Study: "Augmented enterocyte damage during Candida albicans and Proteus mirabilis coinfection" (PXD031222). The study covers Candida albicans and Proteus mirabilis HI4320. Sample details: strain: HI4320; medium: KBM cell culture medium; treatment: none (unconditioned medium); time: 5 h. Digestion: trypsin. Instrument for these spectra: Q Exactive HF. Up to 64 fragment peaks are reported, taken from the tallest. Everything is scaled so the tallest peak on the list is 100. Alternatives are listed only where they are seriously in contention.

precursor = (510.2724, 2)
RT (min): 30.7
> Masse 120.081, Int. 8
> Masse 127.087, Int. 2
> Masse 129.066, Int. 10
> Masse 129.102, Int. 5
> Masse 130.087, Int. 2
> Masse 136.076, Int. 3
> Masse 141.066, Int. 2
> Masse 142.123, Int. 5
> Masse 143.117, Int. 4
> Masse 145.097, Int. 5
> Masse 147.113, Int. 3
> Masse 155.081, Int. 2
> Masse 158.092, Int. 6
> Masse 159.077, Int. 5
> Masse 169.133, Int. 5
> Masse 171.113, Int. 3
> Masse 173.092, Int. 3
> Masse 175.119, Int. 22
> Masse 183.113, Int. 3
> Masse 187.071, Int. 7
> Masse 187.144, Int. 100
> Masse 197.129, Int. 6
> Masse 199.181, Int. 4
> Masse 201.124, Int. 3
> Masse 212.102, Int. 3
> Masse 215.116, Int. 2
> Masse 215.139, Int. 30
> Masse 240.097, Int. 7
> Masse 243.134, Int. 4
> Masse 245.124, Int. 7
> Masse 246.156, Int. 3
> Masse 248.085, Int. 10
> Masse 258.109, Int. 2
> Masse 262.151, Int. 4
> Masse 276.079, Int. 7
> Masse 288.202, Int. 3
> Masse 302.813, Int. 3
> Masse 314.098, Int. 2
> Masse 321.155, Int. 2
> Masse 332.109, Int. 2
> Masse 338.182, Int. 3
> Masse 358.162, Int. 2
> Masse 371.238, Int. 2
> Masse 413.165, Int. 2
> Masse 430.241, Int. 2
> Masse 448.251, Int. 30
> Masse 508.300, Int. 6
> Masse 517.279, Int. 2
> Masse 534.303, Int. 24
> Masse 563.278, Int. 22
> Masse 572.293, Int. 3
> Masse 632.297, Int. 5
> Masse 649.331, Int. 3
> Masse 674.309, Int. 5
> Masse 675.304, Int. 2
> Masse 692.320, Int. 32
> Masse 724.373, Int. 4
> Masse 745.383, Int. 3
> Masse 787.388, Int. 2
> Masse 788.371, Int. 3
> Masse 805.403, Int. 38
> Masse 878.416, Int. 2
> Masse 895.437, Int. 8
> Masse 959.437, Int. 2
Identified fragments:
175.119 y(1) +R
262.151 y(2) +S
448.251 y(4) +SV
563.278 y(5) +D
692.320 y(6) +E
805.403 y(7) +I
215.139 b(2) +TL
572.293 b(5) +IED
158.092 y(1)-NH3
245.124 y(2)-NH3
430.241 y(4)-H2O
674.309 y(6)-H2O
787.388 y(7)-H2O
788.371 y(7)-NH3
197.129 b(2)-H2O
187.144 a(2)
243.134 int. IE
314.098 int. EDS-H2O
332.109 int. EDS
358.162 int. IED
Peptide candidates:
#1 TLIEDSVSR [0.99]
Modifications: none | Elemental formula: C42H74N12O17 | Calculated mass: 1018.5295 Da | Error: +0.7 ppm | Protein match: Methyl-accepting chemotaxis protein (PMI1666, B4EYQ1) | Taxon: Proteus mirabilis | Observed mass: 1018.530 Da